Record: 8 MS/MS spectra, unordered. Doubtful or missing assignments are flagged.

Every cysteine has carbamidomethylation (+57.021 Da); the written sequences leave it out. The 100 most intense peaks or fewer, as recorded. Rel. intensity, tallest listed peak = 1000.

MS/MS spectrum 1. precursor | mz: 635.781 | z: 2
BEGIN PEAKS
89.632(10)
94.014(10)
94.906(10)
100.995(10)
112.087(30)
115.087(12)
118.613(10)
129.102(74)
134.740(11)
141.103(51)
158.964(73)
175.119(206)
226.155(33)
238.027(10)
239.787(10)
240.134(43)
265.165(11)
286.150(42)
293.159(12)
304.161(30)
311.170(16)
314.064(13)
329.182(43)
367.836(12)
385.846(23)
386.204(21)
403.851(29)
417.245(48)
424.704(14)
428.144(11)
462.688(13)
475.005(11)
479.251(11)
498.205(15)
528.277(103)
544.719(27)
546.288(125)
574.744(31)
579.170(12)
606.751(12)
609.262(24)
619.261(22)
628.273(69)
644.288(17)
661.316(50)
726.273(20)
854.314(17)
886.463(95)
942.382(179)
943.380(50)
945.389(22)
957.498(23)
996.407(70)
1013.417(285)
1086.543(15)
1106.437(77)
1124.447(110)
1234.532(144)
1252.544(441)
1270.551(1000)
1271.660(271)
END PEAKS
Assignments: none made
Candidates: no confident match

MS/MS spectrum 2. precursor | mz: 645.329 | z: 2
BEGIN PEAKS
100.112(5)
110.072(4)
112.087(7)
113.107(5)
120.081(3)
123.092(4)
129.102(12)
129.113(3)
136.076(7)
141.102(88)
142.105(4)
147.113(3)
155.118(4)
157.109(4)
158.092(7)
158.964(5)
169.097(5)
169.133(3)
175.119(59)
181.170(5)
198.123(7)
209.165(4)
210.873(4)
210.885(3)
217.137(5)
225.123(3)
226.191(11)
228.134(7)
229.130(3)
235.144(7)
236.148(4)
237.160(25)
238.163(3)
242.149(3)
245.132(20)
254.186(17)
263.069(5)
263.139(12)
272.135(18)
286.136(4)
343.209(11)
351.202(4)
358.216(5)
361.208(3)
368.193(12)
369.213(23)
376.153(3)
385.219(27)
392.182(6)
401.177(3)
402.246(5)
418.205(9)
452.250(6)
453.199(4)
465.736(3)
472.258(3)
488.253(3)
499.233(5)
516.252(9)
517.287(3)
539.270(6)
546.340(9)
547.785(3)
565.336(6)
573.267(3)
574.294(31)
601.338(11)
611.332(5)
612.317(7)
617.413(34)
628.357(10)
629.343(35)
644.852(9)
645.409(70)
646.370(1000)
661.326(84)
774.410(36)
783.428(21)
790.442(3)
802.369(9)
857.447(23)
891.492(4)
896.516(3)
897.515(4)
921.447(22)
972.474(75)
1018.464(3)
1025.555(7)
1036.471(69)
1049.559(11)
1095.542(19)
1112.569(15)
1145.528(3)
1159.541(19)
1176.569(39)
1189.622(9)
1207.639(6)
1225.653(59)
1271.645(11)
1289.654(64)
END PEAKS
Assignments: 175.119 [y1]; 418.205 [y3]; 574.294 [y5]; 661.326 [y6]; 774.410 [y7]; 1176.569 [y10]; 516.252 [b4]; 157.109 [y1-H2O]; 158.092 [y1-NH3]; 401.177 [y3-NH3]; 1159.541 [y10-NH3]; 488.253 [a4]; 1289.654 [prec]; 112.087 [imm(R-NH3)]; 129.113 [imm(R)]
Candidates:
1. LK[Formyl]DMLSGVNER 90%
PTMs: formylation on K2
Intensity explained: 16%
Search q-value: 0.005

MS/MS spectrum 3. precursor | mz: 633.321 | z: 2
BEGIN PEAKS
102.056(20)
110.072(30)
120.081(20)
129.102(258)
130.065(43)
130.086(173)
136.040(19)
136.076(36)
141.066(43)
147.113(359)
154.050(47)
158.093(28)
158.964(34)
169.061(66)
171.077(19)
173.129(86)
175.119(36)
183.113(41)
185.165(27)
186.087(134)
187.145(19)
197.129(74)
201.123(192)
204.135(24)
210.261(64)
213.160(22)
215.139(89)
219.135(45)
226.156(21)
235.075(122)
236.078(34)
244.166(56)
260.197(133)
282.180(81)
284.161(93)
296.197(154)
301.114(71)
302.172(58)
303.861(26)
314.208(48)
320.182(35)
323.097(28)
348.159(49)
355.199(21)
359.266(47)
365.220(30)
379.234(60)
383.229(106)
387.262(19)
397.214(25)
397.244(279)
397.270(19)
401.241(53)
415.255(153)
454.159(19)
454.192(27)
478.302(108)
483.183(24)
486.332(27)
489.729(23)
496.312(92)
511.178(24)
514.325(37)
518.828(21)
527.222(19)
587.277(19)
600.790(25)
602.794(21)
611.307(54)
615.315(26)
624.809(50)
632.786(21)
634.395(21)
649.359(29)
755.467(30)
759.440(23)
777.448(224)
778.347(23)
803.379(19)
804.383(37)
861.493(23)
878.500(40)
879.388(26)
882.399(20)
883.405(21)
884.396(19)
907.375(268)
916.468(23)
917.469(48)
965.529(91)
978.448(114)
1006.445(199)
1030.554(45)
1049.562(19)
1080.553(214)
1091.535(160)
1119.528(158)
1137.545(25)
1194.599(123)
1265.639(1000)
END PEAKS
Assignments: none made
Candidates: no peptide assigned

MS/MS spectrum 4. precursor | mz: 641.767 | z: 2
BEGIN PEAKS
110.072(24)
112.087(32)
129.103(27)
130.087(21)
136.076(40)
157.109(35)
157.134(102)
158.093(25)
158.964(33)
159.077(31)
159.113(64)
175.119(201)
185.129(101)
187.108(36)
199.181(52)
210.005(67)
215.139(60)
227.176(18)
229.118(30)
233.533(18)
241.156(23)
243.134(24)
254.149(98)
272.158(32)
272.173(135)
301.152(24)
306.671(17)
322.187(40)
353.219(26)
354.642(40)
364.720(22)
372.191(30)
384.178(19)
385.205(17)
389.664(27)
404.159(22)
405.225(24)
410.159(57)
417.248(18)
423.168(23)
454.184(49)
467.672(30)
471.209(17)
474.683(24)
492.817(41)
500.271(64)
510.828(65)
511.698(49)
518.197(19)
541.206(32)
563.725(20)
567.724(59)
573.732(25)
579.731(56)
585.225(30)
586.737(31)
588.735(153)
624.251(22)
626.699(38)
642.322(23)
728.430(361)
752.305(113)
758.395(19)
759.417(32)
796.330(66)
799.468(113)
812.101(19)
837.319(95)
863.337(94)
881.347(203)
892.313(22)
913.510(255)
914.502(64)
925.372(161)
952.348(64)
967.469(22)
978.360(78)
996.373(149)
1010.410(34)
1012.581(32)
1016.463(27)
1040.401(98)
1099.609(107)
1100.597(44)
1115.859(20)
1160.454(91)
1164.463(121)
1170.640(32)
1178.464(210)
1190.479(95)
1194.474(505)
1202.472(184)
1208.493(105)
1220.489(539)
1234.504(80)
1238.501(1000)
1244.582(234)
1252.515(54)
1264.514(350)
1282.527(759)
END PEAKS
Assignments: 175.119 [y1]; 322.187 [y2]; 925.372 [y7]; 1040.401 [y8]; 585.225 [y9(2+)]; 243.134 [b2]; 157.109 [y1-H2O]; 158.093 [y1-NH3]; 405.225 [y3-H2O]; 454.184 [y7-H2O(2+)]; 511.698 [y8-H2O(2+)]; 215.139 [a2]; 1282.527 [prec]; 112.087 [imm(R-NH3)]
Candidates:
1. IEDETFSTFR, carrying a calcium ion in place of two protons (+37.947 Da) at an undetermined site 40%

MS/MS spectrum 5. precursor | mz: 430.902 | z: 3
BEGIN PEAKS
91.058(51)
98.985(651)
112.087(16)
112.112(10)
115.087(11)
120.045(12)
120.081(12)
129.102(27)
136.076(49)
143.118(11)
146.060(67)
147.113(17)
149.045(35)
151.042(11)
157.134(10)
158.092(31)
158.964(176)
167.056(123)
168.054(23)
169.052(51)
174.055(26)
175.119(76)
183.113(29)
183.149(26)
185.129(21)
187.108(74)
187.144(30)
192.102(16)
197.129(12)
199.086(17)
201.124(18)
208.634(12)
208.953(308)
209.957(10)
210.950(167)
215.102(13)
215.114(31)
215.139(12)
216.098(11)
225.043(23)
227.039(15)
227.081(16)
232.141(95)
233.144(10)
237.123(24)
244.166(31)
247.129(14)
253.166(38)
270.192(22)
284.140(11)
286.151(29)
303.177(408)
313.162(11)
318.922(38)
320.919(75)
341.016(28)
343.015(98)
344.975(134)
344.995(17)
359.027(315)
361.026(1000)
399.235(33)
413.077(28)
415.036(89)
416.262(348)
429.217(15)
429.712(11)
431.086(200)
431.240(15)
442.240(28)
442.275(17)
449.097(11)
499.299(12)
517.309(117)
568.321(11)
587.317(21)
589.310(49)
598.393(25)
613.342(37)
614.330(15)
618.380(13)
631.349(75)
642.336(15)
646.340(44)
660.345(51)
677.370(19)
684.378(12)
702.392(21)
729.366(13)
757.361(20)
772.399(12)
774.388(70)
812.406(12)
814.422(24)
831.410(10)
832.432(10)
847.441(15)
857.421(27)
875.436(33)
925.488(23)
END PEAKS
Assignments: 175.119 [y1]; 232.141 [y2]; 303.177 [y3]; 416.262 [y4]; 208.634 [y4(2+)]; 517.309 [y5]; 631.349 [y6]; 702.392 [y7]; 270.192 [b2]; 399.235 [b3]; 589.310 [b4]; 660.345 [b5]; 774.388 [b6]; 875.436 [b7]; 158.092 [y1-NH3]; 215.114 [y2-NH3]; 286.151 [y3-NH3]; 499.299 [y5-H2O]; 613.342 [y6-H2O]; 614.330 [y6-NH3]; 684.378 [y7-H2O]; 253.166 [b2-NH3]; 642.336 [b5-H2O]; 757.361 [b6-NH3]; 857.421 [b7-H2O]; 429.217 [b7-H2O(2+)]; 847.441 [a7]; 112.087 [imm(R-NH3)]; 233.144 [y2 iso1]
Candidates:
1. LREW[Trp->Kynurenin]ANTLAGR 90%
PTMs: oxidation to kynurenine on W4
Intensity explained: 27%

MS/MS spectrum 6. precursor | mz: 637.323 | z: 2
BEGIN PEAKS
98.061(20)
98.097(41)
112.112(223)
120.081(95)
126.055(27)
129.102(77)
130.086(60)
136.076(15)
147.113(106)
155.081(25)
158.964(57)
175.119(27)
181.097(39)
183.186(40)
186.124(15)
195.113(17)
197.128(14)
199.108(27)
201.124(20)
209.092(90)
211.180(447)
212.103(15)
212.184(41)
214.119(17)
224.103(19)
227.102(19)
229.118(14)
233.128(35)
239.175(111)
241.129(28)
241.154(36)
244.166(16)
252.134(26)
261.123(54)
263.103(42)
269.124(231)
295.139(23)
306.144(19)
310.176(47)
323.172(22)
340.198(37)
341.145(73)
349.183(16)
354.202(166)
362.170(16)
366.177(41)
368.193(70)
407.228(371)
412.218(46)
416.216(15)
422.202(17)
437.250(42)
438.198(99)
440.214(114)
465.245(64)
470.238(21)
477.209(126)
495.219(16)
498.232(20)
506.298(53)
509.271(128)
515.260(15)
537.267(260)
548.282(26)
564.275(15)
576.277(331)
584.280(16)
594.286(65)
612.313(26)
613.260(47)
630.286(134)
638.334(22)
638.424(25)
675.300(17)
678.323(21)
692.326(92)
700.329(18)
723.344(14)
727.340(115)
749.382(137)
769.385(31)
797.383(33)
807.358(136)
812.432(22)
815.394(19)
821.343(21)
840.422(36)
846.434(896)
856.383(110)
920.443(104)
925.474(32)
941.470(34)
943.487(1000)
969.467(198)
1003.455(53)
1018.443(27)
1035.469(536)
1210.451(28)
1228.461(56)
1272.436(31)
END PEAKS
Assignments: 175.119 [y1]; 349.183 [y3]; 564.275 [y5]; 692.326 [y6]; 807.358 [y7]; 920.443 [y8]; 1035.469 [y9]; 239.175 [b2]; 354.202 [b3]; 675.300 [y6-NH3]; 1018.443 [y9-NH3]; 98.097 [a1]; 211.180 [a2]; 212.184 [a2 iso1]
Candidates:
1. [Delta:H(2)C(2)]-VIDLDQNTSSR 85%
PTMs: an acetaldehyde adduct on the N-terminus
Intensity explained: 21%
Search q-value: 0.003

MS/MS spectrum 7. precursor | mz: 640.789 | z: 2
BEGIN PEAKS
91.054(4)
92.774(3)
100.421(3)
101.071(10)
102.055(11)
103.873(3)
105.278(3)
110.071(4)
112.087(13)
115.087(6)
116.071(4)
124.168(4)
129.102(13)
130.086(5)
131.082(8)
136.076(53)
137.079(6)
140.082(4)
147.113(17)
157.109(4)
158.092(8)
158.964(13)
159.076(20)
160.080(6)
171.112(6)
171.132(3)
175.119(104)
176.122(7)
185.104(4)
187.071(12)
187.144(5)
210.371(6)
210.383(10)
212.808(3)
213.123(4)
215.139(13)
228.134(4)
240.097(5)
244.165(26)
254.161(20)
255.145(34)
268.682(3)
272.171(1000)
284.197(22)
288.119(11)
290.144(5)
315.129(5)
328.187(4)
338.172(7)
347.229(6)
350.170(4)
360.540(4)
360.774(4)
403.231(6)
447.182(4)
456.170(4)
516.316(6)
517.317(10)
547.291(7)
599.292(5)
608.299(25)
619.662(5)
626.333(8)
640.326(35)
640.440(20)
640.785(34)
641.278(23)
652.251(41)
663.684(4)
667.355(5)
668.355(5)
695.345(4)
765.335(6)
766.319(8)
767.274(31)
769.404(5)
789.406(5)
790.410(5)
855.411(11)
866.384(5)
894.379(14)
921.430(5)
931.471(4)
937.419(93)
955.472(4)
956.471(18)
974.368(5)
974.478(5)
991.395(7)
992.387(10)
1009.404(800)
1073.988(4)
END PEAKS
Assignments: none made
Candidates: no confident match

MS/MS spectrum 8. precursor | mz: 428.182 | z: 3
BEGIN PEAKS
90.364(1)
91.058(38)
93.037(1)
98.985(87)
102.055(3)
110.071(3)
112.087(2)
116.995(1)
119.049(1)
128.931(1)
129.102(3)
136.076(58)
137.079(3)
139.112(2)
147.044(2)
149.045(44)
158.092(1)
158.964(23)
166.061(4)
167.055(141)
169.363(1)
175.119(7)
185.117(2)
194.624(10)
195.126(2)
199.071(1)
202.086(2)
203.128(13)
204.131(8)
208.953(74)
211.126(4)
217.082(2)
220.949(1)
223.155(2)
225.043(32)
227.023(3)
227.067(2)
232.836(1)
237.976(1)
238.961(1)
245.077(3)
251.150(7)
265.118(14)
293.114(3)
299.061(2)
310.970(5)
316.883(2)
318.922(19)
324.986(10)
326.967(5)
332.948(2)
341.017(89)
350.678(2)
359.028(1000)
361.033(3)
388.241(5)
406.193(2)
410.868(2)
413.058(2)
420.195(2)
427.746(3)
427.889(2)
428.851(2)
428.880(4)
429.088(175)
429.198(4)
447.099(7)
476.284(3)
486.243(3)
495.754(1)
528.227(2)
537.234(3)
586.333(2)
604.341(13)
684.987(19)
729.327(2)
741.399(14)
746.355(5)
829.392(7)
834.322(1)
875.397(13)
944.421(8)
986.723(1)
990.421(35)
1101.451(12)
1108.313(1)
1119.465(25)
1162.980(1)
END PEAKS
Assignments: 175.119 [y1]; 388.241 [y3]; 194.624 [y3(2+)]; 746.355 [y7]; 875.397 [y8]; 990.421 [y9]; 1119.465 [y10]; 293.114 [b2]; 158.092 [y1-NH3]; 486.243 [y4-NH3]; 729.327 [y7-NH3]; 1101.451 [y10-H2O]; 265.118 [a2]; 102.055 [imm(E)]; 112.087 [imm(R-NH3)]; 136.076 [imm(Y)]; 137.079 [imm(Y) iso1]; 195.126 [y3(2+) iso1]
Candidates:
1. YEDES[Formyl]GADGRR 35%

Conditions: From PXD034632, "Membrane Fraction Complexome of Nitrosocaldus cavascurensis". Origin (species): Candidatus Nitrosocaldus cavascurensis. The study investigates the subunit composition of the archaeal ammonia monooxygenase (AMO) complex using blue-native PAGE complexome profiling of membrane protein complexes. This dataset covers the thermophilic ammonia-oxidizing archaeon Nitrosocaldus cavascurensis, grown as a bioreactor batch culture; selected gel bands from one membrane preparation were analysed by mass spectrometry. Conditions of this sample: material: cell membrane fraction; medium: freshwater medium with 1 mM ammonium chloride and 1 mM pyruvate; setting: bioreactor batch culture at 68 °C, pH 7.0; extract: n-dodecyl-beta-D-maltoside solubilized membrane proteins, blue-native PAGE gel bands. Digestion: trypsin. The spectra were recorded on Q Exactive HF. Note that fragments of known charge are reported as if singly charged.